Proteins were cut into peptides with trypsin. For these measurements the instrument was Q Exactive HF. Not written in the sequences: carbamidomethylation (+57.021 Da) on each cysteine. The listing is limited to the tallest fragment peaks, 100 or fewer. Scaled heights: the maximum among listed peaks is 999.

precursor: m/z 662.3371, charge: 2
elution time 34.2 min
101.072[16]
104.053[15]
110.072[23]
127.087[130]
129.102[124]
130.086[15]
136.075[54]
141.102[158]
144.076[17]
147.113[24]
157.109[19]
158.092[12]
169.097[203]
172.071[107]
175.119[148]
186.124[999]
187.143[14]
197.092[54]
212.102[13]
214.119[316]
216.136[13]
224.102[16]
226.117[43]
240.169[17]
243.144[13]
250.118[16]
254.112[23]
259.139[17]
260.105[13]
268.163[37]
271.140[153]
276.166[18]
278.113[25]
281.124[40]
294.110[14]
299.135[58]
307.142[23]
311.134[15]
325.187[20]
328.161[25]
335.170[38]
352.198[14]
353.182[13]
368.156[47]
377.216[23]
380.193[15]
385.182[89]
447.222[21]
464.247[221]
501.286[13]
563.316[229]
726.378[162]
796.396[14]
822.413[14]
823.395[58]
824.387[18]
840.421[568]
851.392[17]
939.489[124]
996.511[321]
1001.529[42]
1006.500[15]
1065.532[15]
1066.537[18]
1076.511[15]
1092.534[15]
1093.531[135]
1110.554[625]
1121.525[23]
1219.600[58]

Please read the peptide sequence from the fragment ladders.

The precursor's neutral mass is 1322.660 Da, given m/z 662.3371 and charge 2+.

With water plus a proton (19.018) as the starting point, the y ladder from the C-terminus reads:
y1 175.119: +156.101 = R
y2 276.166: +101.047 = T
y3 377.216: +101.050 = T
y4 464.247: +87.031 = S
y5 563.316: +99.069 = V
y6 726.378: +163.062 = Y
y7 840.421: +114.043 = N
y8 939.489: +99.068 = V
y9 996.511: +57.022 = G
y10 1110.554: +114.043 = N
Taking the last y ion from MH+ leaves 213.11 = possibly G + R, or N + V (order not shown)

The b ladder begins at 1.007 (a proton) and is read from the N-terminus:
b2 214.119: +213.112 = possibly G + R, or N + V (order not shown)
b3 328.161: +114.042 = N
b4 385.182: +57.021 = G

So far the sequence reads <213.112>NGVNYVSTTR, with masses in place of the unread parts.

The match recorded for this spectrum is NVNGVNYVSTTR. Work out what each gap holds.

NV accounts for the 213.112 gap (calc. 213.111).
Whole peptide: calculated 1322.658 Da, measured 1322.660.

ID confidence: almost certain, 99%
Fragment annotation: 136.075: Y immonium, 144.076: internal NG-CO, 157.109: y1-H2O, 158.092: y1-NH3, 172.071: internal NG, 175.119: y1, 186.124: a2, 197.092: b2-NH3, 214.119: b2, 250.118: internal NY-CO, 259.139: y2-NH3, 271.140: internal VNG, 276.166: y2, 278.113: internal NY, 311.134: b3-NH3, 328.161: b3, 368.156: b4-NH3, 377.216: y3, 385.182: b4, 447.222: y4-NH3, 464.247: y4, 563.316: y5, 726.378: y6, 822.413: y7-H2O, 823.395: y7-NH3, 840.421: y7, 939.489: y8, 996.511: y9, 1092.534: y10-H2O, 1093.531: y10-NH3, 1110.554: y10